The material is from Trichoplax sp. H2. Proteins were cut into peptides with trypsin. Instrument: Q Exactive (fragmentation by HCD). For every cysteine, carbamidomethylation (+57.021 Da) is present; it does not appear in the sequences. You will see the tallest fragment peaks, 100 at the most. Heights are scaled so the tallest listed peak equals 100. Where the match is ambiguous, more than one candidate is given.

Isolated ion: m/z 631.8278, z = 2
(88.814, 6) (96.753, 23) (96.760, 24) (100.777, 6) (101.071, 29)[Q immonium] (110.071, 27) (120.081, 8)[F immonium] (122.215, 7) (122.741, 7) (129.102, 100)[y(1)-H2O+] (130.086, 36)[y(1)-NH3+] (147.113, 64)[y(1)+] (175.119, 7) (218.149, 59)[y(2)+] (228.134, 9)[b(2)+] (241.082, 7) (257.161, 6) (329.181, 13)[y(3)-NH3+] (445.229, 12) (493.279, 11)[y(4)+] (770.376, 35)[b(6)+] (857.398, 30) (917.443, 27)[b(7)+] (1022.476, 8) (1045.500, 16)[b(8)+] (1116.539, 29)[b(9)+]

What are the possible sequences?
VQREQEFQAK
Probability: 99%
Alternatives: none found

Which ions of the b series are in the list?
b2, b6, b7, b8 and b9.

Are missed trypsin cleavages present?
Yes: after R3 (1 in all).

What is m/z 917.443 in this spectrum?
m/z 917.443 is labelled b(7)+, which refers to the first 7 residues (VQREQEF), charge 1+.